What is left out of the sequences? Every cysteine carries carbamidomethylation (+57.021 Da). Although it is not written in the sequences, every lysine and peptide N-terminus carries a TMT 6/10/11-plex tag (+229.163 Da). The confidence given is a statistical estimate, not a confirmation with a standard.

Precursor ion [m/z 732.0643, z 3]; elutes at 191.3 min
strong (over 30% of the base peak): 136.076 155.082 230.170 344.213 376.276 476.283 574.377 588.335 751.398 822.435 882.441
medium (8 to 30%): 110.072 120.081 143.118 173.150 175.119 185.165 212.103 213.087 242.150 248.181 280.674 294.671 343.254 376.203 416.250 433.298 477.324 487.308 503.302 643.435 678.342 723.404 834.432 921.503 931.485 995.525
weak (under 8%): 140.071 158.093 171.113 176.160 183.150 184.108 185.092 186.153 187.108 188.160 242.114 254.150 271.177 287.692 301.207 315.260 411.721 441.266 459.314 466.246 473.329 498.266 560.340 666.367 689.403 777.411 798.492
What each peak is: {"175.119": "y1+", "476.283": "y4+", "678.342": "y6+", "777.411": "y7+", "834.432": "y8+", "931.485": "y9+", "466.246": "y9++", "344.213": "b1+", "441.266": "b2+", "588.335": "b3+", "751.398": "b4+", "822.435": "b5+", "921.503": "b6+", "158.093": "y1-NH3+", "271.177": "y2-NH3+", "560.340": "a3+", "723.404": "a4+", "143.118": "int(AV-CO)", "155.082": "int(PG)", "171.113": "int(AV)", "187.108": "int(VS)", "242.150": "int(IQ)", "254.150": "int(PGV)", "120.081": "F immonium", "136.076": "Y immonium", "230.170": "cleaved tag"}
Call: NPFYAVIQTPGVSDSTIR (confidence 99%)
Modifications: only the fixed ones | Elemental formula: C96[13C]4H157N24[15N]O30 | Calculated monoisotopic mass: 2193.1633 Da | Precursor error: +3.6 ppm | Matched intensity: 57% | Bond coverage: 12 of 17 | Species: Emiliania huxleyi

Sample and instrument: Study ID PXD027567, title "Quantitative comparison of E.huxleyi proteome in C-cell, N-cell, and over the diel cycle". This one is from Emiliania huxleyi. The peptides come from proteins digested with trypsin. Run on Q Exactive HF, fragmented with HCD.